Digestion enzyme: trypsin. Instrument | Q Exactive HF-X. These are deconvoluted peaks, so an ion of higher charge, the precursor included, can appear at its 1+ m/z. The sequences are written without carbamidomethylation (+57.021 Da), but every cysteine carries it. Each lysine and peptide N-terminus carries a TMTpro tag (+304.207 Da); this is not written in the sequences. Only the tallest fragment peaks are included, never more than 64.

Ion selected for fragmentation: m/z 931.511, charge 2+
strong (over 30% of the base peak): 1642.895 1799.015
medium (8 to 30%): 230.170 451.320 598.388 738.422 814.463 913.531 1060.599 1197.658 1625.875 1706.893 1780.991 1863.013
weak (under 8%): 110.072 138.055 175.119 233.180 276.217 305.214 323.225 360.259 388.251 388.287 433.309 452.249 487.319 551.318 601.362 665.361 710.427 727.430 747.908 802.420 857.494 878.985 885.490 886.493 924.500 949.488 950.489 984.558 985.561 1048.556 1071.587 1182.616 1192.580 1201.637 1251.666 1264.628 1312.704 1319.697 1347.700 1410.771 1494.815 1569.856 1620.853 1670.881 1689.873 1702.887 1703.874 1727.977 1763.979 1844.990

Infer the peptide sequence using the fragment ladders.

For the precursor at m/z 931.511 in charge state 2+, the neutral mass is 1861.007 Da.

y series (read from the C-terminus; start 19.018, water plus a proton):
y1 451.320: +432.302 = K(+304.21)
y2 598.388: +147.068 = F
y3 727.430: +129.042 = E
y4 814.463: +87.033 = S
y5 913.531: +99.068 = V
y6 1060.599: +147.068 = F
y7 1197.658: +137.059 = H
y9 1410.771: +213.113 = maybe G + R, or N + V; order not shown
From the end of the y ladder to the whole peptide (MH+): 451.24 = M(+15.99) with the terminal +304.21

Starting from a proton (1.007), the b series reads from the N-terminus:
b1 452.249: +451.242 = M(+15.99) with the terminal +304.21
b2 551.318: +99.069 = V
b3 665.361: +114.043 = N
b4 802.420: +137.059 = H
b5 949.488: +147.068 = F
b6 1048.556: +99.068 = V
b8 1264.628: +216.072 = maybe D + T, or E + S; order not shown
The last b ion falls 579.38 short of MH+ minus water, which corresponds to maybe F + K(+304.21); order not shown

Result: M(+15.99)VNHFVSEFK, 1861.005 Da (calculated).

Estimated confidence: secure
Peak annotations: 110.07 (H immonium) | 305.21 (whole tag) | 433.31 (y1-H2O) | 451.32 (y1) | 452.25 (b1) | 487.32 (b2-CH4SO) | 551.32 (b2) | 598.39 (y2) | 601.36 (b3-CH4SO) | 665.36 (b3) | 727.43 (y3) | 738.42 (b4-CH4SO) | 802.42 (b4) | 814.46 (y4) | 885.49 (b5-CH4SO) | 886.49 (b5-CH4SO isotope) | 913.53 (y5) | 949.49 (b5) | 984.56 (b6-CH4SO) | 1048.56 (b6) | 1060.60 (y6) | 1071.59 (b7-CH4SO) | 1197.66 (y7) | 1264.63 (b8) | 1347.70 (b9-CH4SO) | 1410.77 (y9)